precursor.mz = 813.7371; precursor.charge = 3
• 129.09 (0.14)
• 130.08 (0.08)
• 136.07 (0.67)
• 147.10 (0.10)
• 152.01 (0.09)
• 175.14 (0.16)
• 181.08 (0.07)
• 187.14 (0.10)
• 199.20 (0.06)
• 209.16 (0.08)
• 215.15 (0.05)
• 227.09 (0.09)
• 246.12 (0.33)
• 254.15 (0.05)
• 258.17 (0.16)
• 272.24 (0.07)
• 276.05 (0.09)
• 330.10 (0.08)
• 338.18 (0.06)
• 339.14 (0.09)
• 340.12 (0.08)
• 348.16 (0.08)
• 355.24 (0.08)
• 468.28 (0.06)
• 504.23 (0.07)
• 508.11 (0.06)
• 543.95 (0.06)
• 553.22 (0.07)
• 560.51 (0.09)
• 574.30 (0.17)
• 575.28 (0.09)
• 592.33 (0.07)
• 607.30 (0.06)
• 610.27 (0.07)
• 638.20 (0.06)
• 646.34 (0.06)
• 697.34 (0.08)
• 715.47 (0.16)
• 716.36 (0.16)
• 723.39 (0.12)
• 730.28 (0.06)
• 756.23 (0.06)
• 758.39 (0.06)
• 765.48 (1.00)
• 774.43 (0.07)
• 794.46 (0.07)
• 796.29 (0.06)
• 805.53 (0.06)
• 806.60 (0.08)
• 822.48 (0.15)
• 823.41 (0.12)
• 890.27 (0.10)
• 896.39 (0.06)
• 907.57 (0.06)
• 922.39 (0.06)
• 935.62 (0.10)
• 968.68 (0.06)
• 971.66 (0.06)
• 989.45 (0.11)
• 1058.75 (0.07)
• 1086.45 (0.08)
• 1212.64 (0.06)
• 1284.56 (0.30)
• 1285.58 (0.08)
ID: RPTPASLVILNEHNS[Phospho]PEIDEK
P(correct): 99%
Elemental formula: C102H168N29O38P | Precursor error: +2.1 ppm | Intensity explained: 39% | Taxon: Mus musculus | Precursor neutral mass: 2438.189 Da
Peak identities:
m/z 129.09: a1 or y1-H2O
m/z 147.10: y1
m/z 227.09: b4 2+
m/z 254.15: b2
m/z 258.17: y2-H2O
m/z 276.05: y2
m/z 338.18: b3-NH3
m/z 355.24: b3
m/z 468.28: b9 2+
m/z 504.23: y4
m/z 592.33: b6-H2O
m/z 610.27: b6
m/z 646.34: b12 2+
m/z 723.39: b7
m/z 730.28: y6
m/z 765.48: b20 3+
m/z 794.46: a8
m/z 805.53: b8-NH3
m/z 806.60: b15-H3PO4 2+
m/z 822.48: b8
m/z 907.57: a9
m/z 935.62: b9
m/z 968.68: b17 2+

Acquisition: The biological material was derived from Mus musculus. MS/MS acquired on Orbitrap Fusion Lumos. Fragment m/z values are accurate only to about 0.5.